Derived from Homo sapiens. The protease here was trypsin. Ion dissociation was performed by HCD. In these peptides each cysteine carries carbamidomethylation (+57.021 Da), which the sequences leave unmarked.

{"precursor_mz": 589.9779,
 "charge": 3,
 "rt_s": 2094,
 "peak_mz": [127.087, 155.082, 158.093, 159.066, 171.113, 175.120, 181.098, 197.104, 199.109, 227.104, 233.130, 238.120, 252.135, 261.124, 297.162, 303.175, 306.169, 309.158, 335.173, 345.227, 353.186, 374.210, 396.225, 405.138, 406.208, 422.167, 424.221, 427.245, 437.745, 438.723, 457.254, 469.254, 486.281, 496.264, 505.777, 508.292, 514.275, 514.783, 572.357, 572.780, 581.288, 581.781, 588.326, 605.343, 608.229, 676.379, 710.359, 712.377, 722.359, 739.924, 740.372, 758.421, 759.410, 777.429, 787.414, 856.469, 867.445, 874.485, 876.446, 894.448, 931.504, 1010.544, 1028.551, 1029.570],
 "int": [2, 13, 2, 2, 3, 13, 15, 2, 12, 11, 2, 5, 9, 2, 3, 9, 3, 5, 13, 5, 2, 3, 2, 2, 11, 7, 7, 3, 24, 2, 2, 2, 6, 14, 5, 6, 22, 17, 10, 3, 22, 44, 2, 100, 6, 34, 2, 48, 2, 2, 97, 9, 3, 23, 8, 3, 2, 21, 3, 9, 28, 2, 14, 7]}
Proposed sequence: GRGVGSPEPGPTAPYLGR
Confidence: 99%
Not ruled out: -
Elemental formula: C77H122N24O24 | Monoisotopic mass: 1766.9064 Da | Error: +3.1 ppm | Matched intensity: 78% | Bonds covered: 12 of 17 | Protein match: Palmitoyltransferase ZDHHC5 (ZDHHC5, Q9C0B5) | Position in protein: 616-633 | Residues the ladder does not order: G1-G5, L16-G17
Fragment assignments:
* 127.087 = internal-PG-CO
* 155.082 = internal-PG
* 158.093 = y1-NH3
* 171.113 = internal-LG
* 175.120 = y1
* 181.098 = internal-PT-H2O
* 197.104 = b2-NH3
* 199.109 = internal-PT
* 227.104 = internal-PE
* 233.130 = internal-PY-CO
* 252.135 = internal-PGP
* 261.124 = internal-PY
* 297.162 = b7-H2O++
* 303.175 = y5++
* 306.169 = b7++
* 345.227 = y3
* 353.186 = internal-PGPT
* 374.210 = internal-PYL
* 424.221 = internal-PGPTA
* 427.245 = b5
* 437.745 = y8++
* 438.723 = b10-H2O++
* 457.254 = y9-H2O++
* 486.281 = a6
* 496.264 = b6-H2O
* 505.777 = y10-H2O++
* 508.292 = y4
* 514.275 = b6
* 514.783 = y10++
* 605.343 = y5
* 676.379 = y6
* 712.377 = a8
* 722.359 = b8-H2O
* 740.372 = b8
* 777.429 = y7
* 856.469 = y8-H2O
* 874.485 = y8
* 894.448 = b10
* 931.504 = y9
* 1010.544 = y10-H2O
* 1028.551 = y10